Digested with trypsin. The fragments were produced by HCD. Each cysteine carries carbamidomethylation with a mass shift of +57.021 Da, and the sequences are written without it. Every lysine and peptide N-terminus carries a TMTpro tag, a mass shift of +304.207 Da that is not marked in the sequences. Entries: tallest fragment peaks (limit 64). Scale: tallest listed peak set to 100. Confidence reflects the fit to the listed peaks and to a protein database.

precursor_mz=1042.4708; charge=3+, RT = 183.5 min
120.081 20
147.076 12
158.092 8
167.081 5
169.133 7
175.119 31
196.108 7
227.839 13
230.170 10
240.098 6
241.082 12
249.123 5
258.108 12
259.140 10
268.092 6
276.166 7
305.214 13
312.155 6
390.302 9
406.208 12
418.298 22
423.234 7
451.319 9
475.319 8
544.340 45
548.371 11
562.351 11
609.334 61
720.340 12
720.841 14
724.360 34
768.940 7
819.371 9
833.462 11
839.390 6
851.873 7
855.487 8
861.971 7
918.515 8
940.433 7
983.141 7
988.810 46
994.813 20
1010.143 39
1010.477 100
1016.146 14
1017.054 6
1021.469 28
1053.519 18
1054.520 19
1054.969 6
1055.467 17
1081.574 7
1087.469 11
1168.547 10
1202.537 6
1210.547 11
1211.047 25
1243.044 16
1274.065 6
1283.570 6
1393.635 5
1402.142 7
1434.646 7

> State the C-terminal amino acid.
Arginine, i.e. R.

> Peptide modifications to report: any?
Modified: yes (phosphorylation on S3 and oxidation on M11).

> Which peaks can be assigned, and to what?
[(175.119, "y1"), (276.166, "y2"), (423.234, "y3"), (609.334, "y5"), (724.360, "y6"), (839.390, "y7"), (940.433, "y8"), (1053.519, "y9"), (1168.547, "y10"), (1283.570, "y11"), (720.340, "y12++"), (418.298, "b1"), (475.319, "b2"), (158.092, "y1-NH3"), (259.140, "y2-NH3"), (406.208, "y3-NH3"), (544.340, "b3-H3PO4"), (855.487, "b6-H3PO4"), (390.302, "a1"), (312.155, "internal-PVD"), (120.081, "F immonium"), (305.214, "tag ion"), (720.841, "y12++ iso1"), (1054.520, "y9 iso1")]

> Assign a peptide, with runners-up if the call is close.
1. LGS[Phospho]PVDNLEDM[Oxidation]DRDDLTDDSVFTR, high

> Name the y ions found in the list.
y1, y2, y3, y5, y6, y7, y8, y9, y10, y11 and y12.

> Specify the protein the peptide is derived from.
Zinc finger protein 318 (ZNF318, Q5VUA4), residues 171 to 194.